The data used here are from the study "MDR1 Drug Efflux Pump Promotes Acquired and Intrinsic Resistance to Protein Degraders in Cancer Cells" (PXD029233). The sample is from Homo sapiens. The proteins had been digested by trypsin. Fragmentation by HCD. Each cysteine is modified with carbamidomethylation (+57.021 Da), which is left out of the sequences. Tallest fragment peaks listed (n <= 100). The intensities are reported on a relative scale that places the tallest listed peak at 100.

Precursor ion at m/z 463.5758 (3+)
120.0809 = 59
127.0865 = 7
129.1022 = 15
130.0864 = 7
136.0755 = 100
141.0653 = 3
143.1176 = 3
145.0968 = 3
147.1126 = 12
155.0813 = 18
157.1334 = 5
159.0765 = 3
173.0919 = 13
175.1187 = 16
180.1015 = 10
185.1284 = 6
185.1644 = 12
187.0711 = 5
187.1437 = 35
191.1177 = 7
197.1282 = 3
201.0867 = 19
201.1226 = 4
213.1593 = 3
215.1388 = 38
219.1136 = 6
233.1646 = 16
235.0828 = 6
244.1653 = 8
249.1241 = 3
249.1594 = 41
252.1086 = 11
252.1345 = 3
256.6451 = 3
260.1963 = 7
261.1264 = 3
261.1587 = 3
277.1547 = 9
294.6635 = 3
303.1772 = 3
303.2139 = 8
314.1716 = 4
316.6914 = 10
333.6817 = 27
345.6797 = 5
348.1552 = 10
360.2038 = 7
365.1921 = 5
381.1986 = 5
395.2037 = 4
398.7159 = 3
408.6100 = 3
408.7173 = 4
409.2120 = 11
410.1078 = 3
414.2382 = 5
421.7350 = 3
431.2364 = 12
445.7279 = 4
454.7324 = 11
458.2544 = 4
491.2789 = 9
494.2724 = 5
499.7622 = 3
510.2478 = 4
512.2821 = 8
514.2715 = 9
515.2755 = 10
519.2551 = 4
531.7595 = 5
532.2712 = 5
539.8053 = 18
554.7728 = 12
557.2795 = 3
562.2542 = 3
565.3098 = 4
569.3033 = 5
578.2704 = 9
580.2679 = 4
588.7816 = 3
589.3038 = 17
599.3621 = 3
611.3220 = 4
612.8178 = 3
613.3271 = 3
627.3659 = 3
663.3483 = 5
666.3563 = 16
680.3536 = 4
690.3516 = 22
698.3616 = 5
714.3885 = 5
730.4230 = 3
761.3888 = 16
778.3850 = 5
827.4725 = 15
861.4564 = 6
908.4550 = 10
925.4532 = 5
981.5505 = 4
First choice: VLNHFSIM[+15.9949]QQR
Estimated confidence: high, 99%
Modifications: oxidation on M8 | Molecular formula: C60H97N19O17S | Calculated monoisotopic mass: 1387.7031 Da | Matched intensity: 18% | Cleavages seen: 9 of 10 | Observed mass: 1387.706 Da | Order taken from the database: V1-L2
Fragment annotation: 175.1187: y1, 303.1772: y2, 431.2364: y3, 578.2704: y4, 778.3850: y6, 925.4532: y7, 531.7595: y8^2, 588.7816: y9^2, 213.1593: b2, 698.3616: b6, 514.2715: y4-64, 714.3885: y6-64, 861.4564: y7-64, 499.7622: y8-64^2, 580.2679: y9-17^2, 680.3536: b6-18, 185.1644: a2, 120.0809: imm(F)
Probable second peptide in the scan: YLAEFATGNDRK, 3+, precursor 462.23. Ions: 147.1126: y1, 277.1547: b2, 303.2139: y2, 589.3038: y5, 690.3516: y6, 761.3888: y7, 908.4550: y8